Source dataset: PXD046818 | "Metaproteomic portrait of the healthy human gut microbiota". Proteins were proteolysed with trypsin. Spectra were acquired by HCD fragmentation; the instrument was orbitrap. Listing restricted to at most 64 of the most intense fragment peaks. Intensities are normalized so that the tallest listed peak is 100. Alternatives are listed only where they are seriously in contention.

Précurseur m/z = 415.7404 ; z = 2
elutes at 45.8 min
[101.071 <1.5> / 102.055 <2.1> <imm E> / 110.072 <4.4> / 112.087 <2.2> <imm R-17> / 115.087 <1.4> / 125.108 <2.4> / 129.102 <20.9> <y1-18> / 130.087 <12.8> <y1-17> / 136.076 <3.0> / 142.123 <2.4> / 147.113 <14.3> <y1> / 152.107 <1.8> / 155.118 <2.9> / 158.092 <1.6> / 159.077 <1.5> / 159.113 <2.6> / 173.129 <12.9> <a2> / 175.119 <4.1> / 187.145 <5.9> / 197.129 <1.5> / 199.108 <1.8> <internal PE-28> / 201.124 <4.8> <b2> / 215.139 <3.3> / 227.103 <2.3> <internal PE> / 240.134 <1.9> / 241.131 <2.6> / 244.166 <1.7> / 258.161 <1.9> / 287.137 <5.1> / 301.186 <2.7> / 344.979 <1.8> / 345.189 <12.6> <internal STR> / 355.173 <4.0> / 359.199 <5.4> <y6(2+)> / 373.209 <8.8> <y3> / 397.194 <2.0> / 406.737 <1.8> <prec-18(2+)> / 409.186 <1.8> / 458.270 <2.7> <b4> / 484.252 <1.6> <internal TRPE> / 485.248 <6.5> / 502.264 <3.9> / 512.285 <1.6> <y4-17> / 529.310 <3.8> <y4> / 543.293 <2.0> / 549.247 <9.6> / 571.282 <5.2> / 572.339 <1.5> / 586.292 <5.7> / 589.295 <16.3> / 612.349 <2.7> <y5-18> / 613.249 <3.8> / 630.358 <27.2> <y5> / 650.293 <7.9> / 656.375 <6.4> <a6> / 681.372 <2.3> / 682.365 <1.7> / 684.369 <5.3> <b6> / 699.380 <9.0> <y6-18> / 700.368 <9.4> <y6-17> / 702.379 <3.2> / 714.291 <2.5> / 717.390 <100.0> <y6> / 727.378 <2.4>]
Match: LSTRPEK
Estimated probability: 99%
Modified residues: none
Molecular formula: C35H63N11O12
Calculated mass: 829.4658 Da
Matched intensity: 66%
Cleavages seen: 5 of 6
Residues the ladder does not order: P5-E6